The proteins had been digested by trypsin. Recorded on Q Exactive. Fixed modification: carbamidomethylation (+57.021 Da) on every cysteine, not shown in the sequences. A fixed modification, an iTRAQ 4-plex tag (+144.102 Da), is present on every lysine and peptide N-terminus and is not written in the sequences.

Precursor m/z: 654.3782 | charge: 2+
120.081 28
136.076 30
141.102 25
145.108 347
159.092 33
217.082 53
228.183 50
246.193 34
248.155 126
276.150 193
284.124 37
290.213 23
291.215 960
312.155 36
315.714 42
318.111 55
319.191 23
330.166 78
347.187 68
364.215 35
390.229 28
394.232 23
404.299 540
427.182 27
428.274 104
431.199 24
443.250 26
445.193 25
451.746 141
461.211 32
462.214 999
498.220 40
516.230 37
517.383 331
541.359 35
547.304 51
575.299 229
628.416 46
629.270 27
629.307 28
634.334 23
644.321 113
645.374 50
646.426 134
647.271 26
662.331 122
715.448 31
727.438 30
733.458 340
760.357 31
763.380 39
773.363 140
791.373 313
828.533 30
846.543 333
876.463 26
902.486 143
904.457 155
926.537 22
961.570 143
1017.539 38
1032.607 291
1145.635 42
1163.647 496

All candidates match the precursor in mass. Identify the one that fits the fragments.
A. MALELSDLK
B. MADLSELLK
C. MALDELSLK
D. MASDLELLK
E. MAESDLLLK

Final answer: B, MADLSELLK. Number of matched b and y ions: 8 for A, 16 for B, 10 for C, 12 for D and 10 for E.

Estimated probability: 0.99
Peaks accounted for: 145.11 is tag ion, 217.08 is int SE, 248.16 is a1, 276.15 is b1, 291.22 is y1, 312.16 is int LSE-H2O, 319.19 is a2, 330.17 is int LSE, 347.19 is b2, 404.30 is y2, 443.25 is int LSEL, 445.19 is int DLSE, 462.21 is b3, 517.38 is y3, 547.30 is a4, 575.30 is b4, 628.42 is y4-H2O, 634.33 is a5, 644.32 is b5-H2O, 645.37 is precursor-H2O++, 646.43 is y4, 662.33 is b5, 715.45 is y5-H2O, 733.46 is y5, 763.38 is a6, 773.36 is b6-H2O, 791.37 is b6, 828.53 is y6-H2O, 846.54 is y6, 876.46 is a7, 904.46 is b7, 961.57 is y7, 1017.54 is b8, 1032.61 is y8